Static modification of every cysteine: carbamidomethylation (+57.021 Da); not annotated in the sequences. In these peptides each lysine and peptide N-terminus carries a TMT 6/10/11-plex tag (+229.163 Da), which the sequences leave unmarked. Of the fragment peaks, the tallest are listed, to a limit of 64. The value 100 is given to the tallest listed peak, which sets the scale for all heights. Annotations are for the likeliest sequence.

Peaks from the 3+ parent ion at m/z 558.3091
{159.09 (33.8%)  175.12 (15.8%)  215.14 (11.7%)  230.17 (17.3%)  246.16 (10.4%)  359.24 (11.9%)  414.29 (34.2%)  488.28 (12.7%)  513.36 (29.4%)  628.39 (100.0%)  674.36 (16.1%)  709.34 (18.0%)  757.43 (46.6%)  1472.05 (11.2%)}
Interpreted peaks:
  159.09 imm. W
  175.12 y1
  230.17 cleaved tag
  246.16 y2
  359.24 y3
  414.29 b2
  488.28 y4
  513.36 b3
  628.39 b4
  674.36 y5
  757.43 b5
Candidate: ALVDELEWEIAR
ID confidence: almost certain, 99%
Mods: only the fixed ones | Molecular formula: C73[13C]4H122N17[15N]O23 | Calculated monoisotopic mass: 1671.9035 Da | Share of listed intensity explained: 89% | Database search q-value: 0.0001 | Protein match: Protein canopy homolog 2 (Cnpy2, Q9QXT0) | Protein positions: 33-44 | Protein's organism: Mus musculus

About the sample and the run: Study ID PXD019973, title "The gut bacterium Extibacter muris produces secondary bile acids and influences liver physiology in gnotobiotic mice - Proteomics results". Sampled organism(s): Mus musculus. Liver lysed in urea/CHAPS buffer, desalted, TMT-10-plex labelled; nano-UPLC (C18, 150 min gradient) on Q Exactive HF; search against mouse UniProt in ProteomeDiscoverer 2.2. Conditions of this sample: material: liver. The digestion used trypsin. Instrument | Q Exactive HF.